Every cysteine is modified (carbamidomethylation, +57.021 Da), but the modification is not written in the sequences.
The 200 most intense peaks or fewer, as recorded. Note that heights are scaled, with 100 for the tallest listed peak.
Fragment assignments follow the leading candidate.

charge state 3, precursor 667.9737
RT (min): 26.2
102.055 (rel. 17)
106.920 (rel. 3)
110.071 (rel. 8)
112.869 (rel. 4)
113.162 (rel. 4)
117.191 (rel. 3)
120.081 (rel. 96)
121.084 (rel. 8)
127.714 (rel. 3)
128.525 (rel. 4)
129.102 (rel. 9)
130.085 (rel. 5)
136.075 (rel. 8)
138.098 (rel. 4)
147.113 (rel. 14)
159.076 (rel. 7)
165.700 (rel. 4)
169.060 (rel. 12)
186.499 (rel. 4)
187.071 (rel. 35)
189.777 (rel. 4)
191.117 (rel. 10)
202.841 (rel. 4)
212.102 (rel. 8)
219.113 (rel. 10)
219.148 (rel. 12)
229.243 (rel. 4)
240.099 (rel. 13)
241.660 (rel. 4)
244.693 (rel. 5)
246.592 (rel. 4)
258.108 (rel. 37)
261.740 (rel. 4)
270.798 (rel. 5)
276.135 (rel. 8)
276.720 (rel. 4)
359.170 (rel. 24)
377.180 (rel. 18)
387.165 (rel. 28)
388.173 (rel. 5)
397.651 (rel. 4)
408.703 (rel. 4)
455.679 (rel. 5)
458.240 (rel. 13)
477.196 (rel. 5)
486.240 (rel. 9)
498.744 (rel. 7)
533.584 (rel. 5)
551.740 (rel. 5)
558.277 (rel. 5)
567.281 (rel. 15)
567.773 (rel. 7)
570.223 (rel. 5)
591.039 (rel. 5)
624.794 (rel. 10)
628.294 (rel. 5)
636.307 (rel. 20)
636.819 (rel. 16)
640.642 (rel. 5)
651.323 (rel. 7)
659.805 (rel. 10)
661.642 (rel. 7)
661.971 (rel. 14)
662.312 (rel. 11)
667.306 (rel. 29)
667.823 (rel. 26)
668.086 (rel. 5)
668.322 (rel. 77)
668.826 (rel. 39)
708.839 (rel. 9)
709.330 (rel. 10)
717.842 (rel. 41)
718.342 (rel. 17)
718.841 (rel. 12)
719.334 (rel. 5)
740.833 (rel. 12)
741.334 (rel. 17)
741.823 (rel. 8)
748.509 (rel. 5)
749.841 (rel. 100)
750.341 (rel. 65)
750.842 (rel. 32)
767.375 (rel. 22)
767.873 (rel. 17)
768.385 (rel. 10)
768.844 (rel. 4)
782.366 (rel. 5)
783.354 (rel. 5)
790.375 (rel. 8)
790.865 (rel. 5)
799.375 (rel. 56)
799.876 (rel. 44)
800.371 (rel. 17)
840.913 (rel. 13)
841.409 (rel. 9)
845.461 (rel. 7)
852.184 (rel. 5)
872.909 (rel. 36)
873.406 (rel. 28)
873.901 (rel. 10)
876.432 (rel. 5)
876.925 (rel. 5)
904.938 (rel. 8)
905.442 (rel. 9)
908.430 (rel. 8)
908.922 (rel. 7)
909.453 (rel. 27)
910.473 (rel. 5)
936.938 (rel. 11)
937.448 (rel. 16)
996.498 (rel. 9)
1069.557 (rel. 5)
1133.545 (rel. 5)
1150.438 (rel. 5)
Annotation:
- y1, 147.113
- y7, 909.453
- y8, 996.498
- y9, 1133.545
- y9^2, 567.281
- y10^2, 624.794
- y12^2, 749.841
- y13^2, 799.375
- y14^2, 872.909
- y15^2, 908.430
- y16^2, 936.938
- b2, 187.071
- b3, 258.108
- y1-18, 129.102
- y1-17, 130.085
- y7-64, 845.461
- y9-64, 1069.557
- y9-18^2, 558.277
- y12-64^2, 717.842
- y12-18^2, 740.833
- y12-17^2, 741.334
- y13-64^2, 767.375
- y13-18^2, 790.375
- y13-17^2, 790.865
- y14-64^2, 840.913
- y15-64^2, 876.432
- y16-64^2, 904.938
- b2-18, 169.060
- b3-18, 240.099
- b4-18, 387.165
- b5-18, 486.240
- a1, 102.055
- a2, 159.076
- precursor-18^3, 661.971
- int. AF-28, 191.117
- int. AF, 219.113
- int. GAF, 276.135
- imm H, 110.071
- imm F, 120.081
- imm Y, 136.075
- imm F 13C, 121.084
- b4-18 13C, 388.173
- precursor-18^3 13C, 662.312
- y12-64^2 13C, 718.342
- y12-64^2 13C2, 718.841
- y12^2 13C, 750.341
- y12^2 13C2, 750.842
- y13-64^2 13C, 767.873
- y13^2 13C, 799.876
- y13^2 13C2, 800.371
- y14-64^2 13C, 841.409
- y14^2 13C, 873.406
- y14^2 13C2, 873.901
- y16-64^2 13C, 905.442
Putative peptide: EGAFVYSDHSPM[Oxidation]RTFNK - 99%
Calculated mass: 2000.9051 Da
Intensity explained: 66%
Bonds covered: 10 of 16
Protein: Collectin-11 (COLEC11, Q9BWP8)
Order not shown by the fragments: Y6-S7, P11-N16

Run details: organism=Homo sapiens. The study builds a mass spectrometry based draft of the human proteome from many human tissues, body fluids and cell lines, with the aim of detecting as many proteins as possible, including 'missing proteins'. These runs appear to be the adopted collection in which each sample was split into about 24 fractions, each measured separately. The proteins had been digested by trypsin. Precursors were fragmented using HCD.